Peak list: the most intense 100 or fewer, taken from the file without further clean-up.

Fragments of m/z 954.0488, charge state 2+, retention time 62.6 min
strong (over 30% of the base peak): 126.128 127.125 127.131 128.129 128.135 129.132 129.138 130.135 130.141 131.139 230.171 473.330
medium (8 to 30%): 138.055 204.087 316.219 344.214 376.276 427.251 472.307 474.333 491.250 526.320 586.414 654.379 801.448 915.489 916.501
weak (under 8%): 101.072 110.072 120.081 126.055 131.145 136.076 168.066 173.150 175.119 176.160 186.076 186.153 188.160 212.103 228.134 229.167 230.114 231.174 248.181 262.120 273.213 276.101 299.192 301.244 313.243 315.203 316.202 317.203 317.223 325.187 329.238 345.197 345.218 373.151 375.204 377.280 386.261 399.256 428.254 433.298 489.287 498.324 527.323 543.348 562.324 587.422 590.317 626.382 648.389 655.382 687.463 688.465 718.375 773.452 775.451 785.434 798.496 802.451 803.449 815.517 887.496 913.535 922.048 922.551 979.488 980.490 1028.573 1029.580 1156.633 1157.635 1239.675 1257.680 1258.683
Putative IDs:
* [TMT6plex]-NM[Oxidation]VQFNLQTLPK[TMT6plex] [secure, 99%]
Mods: a TMT 6/10/11-plex tag on the N-terminus, oxidation on M2 and a TMT 6/10/11-plex tag on K12
Molecular formula: C80[13C]8H145N19[15N]2O23S
Theoretical neutral mass: 1906.0752 Da
Precursor mass error: +4.1 ppm
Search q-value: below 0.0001
From protein: Eukaryotic translation initiation factor 3 subunit D (Eif3d, O70194)
Position in protein: 113-124
Organism: Mus musculus
Measured neutral mass: 1906.083 Da
Fragment ions: imm Q (101.072); imm F (120.081); reporter (126.128); reporter (127.125); reporter (127.131); reporter (128.129); reporter (128.135); reporter (129.132); reporter (129.138); reporter (130.135); reporter (130.141); reporter (131.139); reporter (131.145); intact tag (230.171); intact tag M+1 (231.174); a1 (316.219); a1 M+1 (317.223); b1 (344.214); b1 M+1 (345.218); internal-VQF (375.204); y1 (376.276); y1 M+1 (377.280); b2-CH4SO (427.251); b2-CH4SO M+1 (428.254); y2 (473.330); y2 M+1 (474.333); b2 (491.250); b3-CH4SO (526.320); b3-CH4SO M+1 (527.323); a3 (562.324); y3 (586.414); y3 M+1 (587.422); b3 (590.317); b4-CH4SO (654.379); b4-CH4SO M+1 (655.382); y4 (687.463); y4 M+1 (688.465); b4 (718.375); y5-NH3 (798.496); b5-CH4SO (801.448); b5-CH4SO M+1 (802.451); y5 (815.517); b6-CH4SO (915.489); precursor-CH4SO++ (922.048); precursor-CH4SO++ M+1 (922.551); b6 (979.488); b6 M+1 (980.490); b7-CH4SO (1028.573); b7-CH4SO M+1 (1029.580); b8-CH4SO (1156.633); b8-CH4SO M+1 (1157.635); b9-CH4SO (1257.680); b9-CH4SO M+1 (1258.683)

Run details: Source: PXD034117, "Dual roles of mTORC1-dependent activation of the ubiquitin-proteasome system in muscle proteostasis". The sample was taken from Mus musculus. The sample: material: skeletal muscle. The sample was digested using trypsin. Source instrument: Q Exactive HF.